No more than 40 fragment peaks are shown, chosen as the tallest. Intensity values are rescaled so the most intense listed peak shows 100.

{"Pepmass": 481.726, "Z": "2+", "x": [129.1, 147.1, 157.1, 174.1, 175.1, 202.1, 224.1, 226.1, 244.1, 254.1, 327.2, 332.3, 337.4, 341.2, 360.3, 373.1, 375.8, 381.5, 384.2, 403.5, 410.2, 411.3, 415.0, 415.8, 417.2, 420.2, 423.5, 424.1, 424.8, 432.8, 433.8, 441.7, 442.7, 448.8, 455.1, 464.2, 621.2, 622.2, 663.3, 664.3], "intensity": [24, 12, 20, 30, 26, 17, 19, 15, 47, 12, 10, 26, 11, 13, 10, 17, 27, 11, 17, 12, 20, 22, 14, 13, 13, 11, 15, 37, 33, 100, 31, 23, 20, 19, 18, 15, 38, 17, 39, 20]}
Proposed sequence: NSPRPS[+79.9663]PK
Reliability: 0.98
Also possible: none close
Theoretical neutral mass: 961.4382 Da; Matched intensity: 46%; Backbone bonds with an ion: 5 of 7; Precursor neutral mass: 961.437 Da
Assignments: 129.1 -> y1-H2O | 147.1 -> y1 | 174.1 -> a2 | 202.1 -> b2 | 226.1 -> y2-H2O | 244.1 -> y2 | 410.2 -> y4-H3PO4 | 424.8 -> y7++ | 432.8 -> precursor-H3PO4++ | 621.2 -> b6-H3PO4 | 622.2 -> b6-H3PO4 isotope | 663.3 -> y6-H3PO4 | 664.3 -> y5

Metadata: The origin of the sample is Mus musculus. Sample conditions: material: endothelial cells; extract: phosphopeptide enrichment, Fe-NTA. Analysis was carried out on Orbitrap Fusion Lumos. Fragments were measured at unit resolution, so match them within 0.5 m/z.